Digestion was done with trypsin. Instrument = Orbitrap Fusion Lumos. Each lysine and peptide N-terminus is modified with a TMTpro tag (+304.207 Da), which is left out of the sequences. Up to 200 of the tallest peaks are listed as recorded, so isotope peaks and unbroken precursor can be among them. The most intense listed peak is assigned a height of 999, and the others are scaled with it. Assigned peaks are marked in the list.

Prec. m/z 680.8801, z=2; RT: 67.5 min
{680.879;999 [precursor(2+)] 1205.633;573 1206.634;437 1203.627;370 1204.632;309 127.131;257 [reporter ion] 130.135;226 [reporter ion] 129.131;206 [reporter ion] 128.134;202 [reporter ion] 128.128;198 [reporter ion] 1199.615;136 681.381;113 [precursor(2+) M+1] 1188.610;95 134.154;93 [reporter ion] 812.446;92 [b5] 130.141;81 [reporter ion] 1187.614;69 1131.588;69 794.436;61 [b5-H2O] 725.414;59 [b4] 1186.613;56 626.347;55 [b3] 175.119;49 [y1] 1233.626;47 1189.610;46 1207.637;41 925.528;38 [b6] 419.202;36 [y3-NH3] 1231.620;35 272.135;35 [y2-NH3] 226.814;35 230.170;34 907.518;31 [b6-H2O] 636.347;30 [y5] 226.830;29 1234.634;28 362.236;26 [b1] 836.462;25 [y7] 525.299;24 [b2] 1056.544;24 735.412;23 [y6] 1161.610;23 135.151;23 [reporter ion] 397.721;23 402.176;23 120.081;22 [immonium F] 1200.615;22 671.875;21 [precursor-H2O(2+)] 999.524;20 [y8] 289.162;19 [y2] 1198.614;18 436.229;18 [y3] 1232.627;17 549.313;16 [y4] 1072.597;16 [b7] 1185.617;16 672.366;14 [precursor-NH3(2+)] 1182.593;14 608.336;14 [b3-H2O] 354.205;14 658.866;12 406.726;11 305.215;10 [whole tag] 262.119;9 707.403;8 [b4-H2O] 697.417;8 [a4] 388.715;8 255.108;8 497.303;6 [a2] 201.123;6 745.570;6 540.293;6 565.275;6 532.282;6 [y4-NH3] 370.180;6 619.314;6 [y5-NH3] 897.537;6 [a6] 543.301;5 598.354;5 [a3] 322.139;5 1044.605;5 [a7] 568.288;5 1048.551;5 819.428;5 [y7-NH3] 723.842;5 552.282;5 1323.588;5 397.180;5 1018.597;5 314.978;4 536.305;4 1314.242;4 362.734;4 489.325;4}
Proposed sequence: GYTVSIFNR, 0.99
Mods: only the fixed ones | Elemental formula: C56[13C]7H98N14[15N]2O17 | Monoisotopic mass: 1359.7471 Da | Mass error: -1.1 ppm | Intensity explained: 54% | Bonds covered: 8 of 8 | Neutral mass: 1359.746 Da | Residues whose order the peaks leave open: none